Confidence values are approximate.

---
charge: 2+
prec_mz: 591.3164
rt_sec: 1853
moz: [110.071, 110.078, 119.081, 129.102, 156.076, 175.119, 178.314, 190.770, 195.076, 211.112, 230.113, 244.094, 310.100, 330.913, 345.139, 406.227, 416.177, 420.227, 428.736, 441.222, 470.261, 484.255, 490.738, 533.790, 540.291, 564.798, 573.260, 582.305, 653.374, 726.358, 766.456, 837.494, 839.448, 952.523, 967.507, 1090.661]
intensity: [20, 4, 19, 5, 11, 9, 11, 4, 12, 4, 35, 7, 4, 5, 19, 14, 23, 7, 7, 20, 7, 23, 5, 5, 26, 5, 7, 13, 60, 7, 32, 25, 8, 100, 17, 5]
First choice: TQDAILVHER
Confidence in the match: firm
Modifications: none
Calculated mass: 1180.6200 Da
Error: -1.5 ppm
Bonds covered: 7 of 9
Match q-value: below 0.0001
Measured neutral mass: 1180.618 Da
What each peak is: imm H (110.07); y1 (175.12); b2 (230.11); internal QD (244.09); b3 (345.14); b4 (416.18); y3 (441.22); y4 (540.29); parent-H2O²⁺ (582.31); y5 (653.37); y6 (766.46); y7 (837.49); y8 (952.52)

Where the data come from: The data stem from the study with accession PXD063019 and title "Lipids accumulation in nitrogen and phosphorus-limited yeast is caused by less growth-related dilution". Organisms in this study: Yarrowia lipolytica and Rhodotorula toruloides. Sample details: strain: IFO0880; material: cells; method: label-free data-dependent acquisition, Orbitrap Fusion Lumos. Proteins were cut into peptides with trypsin. Fragment ions were generated by HCD.